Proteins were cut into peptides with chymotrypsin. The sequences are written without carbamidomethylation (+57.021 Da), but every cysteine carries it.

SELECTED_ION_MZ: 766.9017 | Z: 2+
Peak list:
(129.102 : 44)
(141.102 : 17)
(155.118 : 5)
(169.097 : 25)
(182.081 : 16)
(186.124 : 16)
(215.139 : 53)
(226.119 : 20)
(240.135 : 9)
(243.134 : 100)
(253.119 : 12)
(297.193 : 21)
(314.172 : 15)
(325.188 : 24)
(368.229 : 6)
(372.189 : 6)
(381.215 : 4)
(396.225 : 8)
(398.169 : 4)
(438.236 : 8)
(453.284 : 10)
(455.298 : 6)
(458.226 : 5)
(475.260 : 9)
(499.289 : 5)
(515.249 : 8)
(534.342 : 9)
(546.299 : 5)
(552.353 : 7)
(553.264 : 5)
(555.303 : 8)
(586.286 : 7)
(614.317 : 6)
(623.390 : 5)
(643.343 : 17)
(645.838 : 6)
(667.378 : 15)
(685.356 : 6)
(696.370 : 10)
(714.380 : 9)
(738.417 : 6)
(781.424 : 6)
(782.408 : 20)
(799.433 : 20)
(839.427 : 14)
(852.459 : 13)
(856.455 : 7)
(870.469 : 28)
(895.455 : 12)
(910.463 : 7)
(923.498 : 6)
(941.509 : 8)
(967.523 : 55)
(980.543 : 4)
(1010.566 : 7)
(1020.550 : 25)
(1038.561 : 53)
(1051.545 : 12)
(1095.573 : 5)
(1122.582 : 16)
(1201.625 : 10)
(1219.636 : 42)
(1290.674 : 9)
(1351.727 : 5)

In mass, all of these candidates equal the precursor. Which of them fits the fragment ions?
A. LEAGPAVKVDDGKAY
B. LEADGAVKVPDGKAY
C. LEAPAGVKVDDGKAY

Pick C, LEAPAGVKVDDGKAY. How many b and y ions does each candidate match? 14 for A, 13 for B and 16 for C.

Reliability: confident
Marked peaks: y1 182.08, a2 215.14, internal PAG 226.12, internal APA 240.14, b2 243.13, y2 253.12, b3 314.17, internal PAGV 325.19, internal DGKA 372.19, y3 381.22, y4 438.24, internal PAGVK 453.28, internal KVDD 458.23, internal PAGVKV 552.35, y5 553.26, y13²⁺ 645.84, y8 895.46, b10 980.54, y10 1051.55, b11 1095.57, y11 1122.58, y12-H2O 1201.63, y12 1219.64, y13 1290.67, b14 1351.73